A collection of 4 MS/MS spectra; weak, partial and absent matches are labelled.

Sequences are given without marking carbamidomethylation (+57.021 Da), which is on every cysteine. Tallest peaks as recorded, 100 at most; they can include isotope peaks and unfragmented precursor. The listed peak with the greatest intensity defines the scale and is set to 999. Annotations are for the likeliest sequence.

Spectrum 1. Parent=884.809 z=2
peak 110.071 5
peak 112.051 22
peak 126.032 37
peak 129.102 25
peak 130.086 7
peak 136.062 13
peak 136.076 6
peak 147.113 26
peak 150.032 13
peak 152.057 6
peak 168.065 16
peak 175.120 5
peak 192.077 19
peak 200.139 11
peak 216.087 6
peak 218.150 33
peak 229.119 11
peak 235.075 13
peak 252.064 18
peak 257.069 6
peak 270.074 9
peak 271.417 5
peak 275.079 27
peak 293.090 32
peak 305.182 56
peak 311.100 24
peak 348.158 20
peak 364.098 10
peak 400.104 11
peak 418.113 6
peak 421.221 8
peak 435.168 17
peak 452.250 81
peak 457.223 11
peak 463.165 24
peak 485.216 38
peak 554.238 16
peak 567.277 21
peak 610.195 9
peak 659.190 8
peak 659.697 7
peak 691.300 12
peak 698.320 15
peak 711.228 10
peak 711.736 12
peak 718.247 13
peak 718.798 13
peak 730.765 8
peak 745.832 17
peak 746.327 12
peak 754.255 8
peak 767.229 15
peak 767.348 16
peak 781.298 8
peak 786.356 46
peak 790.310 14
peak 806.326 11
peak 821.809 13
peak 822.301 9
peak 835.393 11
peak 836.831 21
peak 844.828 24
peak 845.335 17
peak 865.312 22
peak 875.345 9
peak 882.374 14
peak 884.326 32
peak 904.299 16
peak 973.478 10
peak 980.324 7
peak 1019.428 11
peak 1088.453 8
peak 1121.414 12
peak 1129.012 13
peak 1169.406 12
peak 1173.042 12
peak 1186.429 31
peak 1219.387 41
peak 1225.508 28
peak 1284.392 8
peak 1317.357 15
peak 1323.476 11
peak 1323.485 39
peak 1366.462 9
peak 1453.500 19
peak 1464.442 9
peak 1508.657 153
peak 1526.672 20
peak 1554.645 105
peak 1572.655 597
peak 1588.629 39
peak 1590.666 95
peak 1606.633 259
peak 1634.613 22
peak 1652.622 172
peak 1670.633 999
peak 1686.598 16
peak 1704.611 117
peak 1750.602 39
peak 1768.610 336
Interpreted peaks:
- y1+, 147.113
- y2+, 218.150
- y3+, 305.182
- y4+, 452.250
- y5+, 567.277
- y6+, 698.320
- y7+, 865.312
- y10+, 1284.392
- y11++, 711.228
- b2+, 235.075
- b3+, 348.158
- b4+, 485.216
- b7+, 904.299
- b10+, 1317.357
- b10++, 659.190
- b11+, 1464.442
- y1-H2O+, 129.102
- y1-NH3+, 130.086
- y2-H2O+, 200.139
- y8-H3PO4+, 882.374
- y9-H3PO4+, 1019.428
- y10-H3PO4+, 1186.429
- y11-H3PO4+, 1323.485
- b4-CH4SO+, 421.221
- b5-H3PO4+, 554.238
- b6-H3PO4+, 691.300
- b7-H3PO4+, 806.326
- b10-H3PO4+, 1219.387
- b10-H3PO4++, 610.195
- b11-H3PO4+, 1366.462
- b12-H3PO4+, 1453.500
- b12-H2O++, 767.229
- a4+, 457.223
- precursor+, 1768.610
- imm. H, 110.071
- b10++ isotope, 659.697
ID: M[+15.9949]SLHS[+79.9663]HDS[+79.9663]MDFSAK
ID confidence: high, 90%
Elemental formula: C66H103N19O30P2S2; Precursor neutral mass: 1767.603 Da; Stretches of unproven order: M1-S2, S5-D7

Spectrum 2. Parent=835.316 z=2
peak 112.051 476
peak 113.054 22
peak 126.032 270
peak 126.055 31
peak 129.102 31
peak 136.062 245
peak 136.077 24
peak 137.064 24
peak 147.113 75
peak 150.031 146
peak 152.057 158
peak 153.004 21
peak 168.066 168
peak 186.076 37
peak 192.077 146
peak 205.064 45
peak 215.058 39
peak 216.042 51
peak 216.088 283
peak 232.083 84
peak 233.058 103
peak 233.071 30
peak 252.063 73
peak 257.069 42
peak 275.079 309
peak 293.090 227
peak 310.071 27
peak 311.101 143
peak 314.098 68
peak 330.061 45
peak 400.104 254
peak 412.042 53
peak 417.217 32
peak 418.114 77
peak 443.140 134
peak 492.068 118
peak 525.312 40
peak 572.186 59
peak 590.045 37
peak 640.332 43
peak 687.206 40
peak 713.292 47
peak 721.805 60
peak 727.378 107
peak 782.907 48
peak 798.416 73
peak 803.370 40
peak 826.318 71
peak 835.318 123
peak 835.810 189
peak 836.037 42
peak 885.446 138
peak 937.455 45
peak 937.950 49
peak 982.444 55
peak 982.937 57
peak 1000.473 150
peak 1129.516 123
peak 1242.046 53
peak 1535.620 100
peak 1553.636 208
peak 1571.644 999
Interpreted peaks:
- y1+, 147.113
- y4+, 525.312
- y5+, 640.332
- y6+, 727.378
- y7+, 798.416
- y8+, 885.446
- y9+, 1000.473
- y10+, 1129.516
- y12++, 713.292
- y1-H2O+, 129.102
- y9-H2O+, 982.444
- y13-H3PO4++, 721.805
- b3-H3PO4+, 314.098
- b4-H3PO4+, 443.140
- b5-H3PO4+, 572.186
- b6-H3PO4+, 687.206
- precursor-H2O++, 826.318
- precursor++, 835.318
ID: [+42.0106]-SDS[+79.9663]EEDSASDHQLK
ID confidence: high, 90%
Competing matches: [+42.0106]-S[+79.9663]DSEEDSASDHQLK - very low, 10%
The site of the modification is ambiguous.
Elemental formula: C62H97N18O34P; Precursor neutral mass: 1668.617 Da; Stretches of unproven order: S1-D2, S3-E4, H11-L13

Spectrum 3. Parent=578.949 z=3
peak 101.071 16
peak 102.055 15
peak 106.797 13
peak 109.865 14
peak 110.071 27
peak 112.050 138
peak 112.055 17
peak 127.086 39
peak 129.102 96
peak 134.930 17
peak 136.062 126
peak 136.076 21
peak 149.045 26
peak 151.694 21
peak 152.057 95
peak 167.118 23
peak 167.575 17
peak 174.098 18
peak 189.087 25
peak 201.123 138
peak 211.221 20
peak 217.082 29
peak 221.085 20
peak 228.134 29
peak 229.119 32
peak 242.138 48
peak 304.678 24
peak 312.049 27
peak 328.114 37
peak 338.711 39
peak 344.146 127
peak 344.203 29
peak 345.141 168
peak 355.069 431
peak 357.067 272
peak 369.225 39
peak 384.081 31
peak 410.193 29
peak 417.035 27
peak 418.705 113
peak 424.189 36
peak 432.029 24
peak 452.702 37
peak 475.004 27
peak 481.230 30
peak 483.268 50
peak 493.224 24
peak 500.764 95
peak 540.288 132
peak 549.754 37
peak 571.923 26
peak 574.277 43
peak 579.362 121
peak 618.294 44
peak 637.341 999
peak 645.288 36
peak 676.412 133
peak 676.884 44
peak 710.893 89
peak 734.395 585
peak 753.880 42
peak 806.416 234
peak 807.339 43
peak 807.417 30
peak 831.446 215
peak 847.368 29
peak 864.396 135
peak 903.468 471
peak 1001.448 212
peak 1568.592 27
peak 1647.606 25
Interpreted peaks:
- y5+, 483.268
- y5++, 242.138
- y6+, 540.288
- y7+, 637.341
- y8+, 734.395
- y9+, 831.446
- b2+, 217.082
- b3+, 384.081
- b7+, 807.339
- b8++, 452.702
- b9+, 1001.448
- b10++, 549.754
- y15-H3PO4++, 710.893
- b8-H3PO4+, 806.416
- b9-H3PO4+, 903.468
- b10-H3PO4++, 500.764
- a2+, 189.087
- imm. E, 102.055
- b8-H3PO4+ isotope, 807.417
ID: SES[+79.9663]PLRGPPPPGPPGGR
ID confidence: very high, 99%
Elemental formula: C72H116N23O25P; Precursor neutral mass: 1733.825 Da; Stretches of unproven order: S1-E2, P4-G7, P13-R17

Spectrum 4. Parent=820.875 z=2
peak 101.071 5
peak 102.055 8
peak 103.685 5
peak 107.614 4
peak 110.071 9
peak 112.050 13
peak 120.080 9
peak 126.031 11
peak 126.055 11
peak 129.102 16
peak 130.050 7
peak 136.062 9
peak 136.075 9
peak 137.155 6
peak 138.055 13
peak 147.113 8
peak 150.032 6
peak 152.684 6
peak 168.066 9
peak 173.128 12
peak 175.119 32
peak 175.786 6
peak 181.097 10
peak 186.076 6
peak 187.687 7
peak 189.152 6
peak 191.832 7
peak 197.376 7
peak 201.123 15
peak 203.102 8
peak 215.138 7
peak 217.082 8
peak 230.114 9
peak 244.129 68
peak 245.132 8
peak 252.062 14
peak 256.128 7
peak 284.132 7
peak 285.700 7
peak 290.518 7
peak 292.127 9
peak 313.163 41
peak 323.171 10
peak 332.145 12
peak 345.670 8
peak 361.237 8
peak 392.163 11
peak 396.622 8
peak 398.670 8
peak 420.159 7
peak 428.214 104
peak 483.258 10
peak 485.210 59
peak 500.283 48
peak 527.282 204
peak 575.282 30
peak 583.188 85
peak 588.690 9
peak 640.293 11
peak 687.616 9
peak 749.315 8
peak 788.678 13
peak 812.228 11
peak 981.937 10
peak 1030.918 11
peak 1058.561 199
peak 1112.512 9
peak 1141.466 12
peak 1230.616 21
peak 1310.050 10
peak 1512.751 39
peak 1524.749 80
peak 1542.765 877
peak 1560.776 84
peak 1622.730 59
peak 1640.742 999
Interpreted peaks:
- y1+, 175.119
- y4+, 500.283
- y9+, 1058.561
- y11+, 1230.616
- b5+, 583.188
- b10+, 1141.466
- y4-NH3+, 483.258
- b3-H3PO4+, 313.163
- b5-H3PO4+, 485.210
- precursor+, 1640.742
- imm. E, 102.055
- imm. F, 120.080
ID: RSS[+79.9663]GDPFNTVPVER
ID confidence: low, 55%
Competing matches: RS[+79.9663]SGDPFNTVPVER - very low, 35%
The site of the modification is ambiguous.
Precursor neutral mass: 1639.735 Da

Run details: Sample origin: Exaiptasia diaphana. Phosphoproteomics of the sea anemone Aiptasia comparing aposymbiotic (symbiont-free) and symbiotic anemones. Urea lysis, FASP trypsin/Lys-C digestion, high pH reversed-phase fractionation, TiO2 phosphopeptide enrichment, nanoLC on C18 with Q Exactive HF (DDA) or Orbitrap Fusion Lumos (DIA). Protein cleavage by trypsin. The software merged each recognised isotope cluster into one peak at charge 1.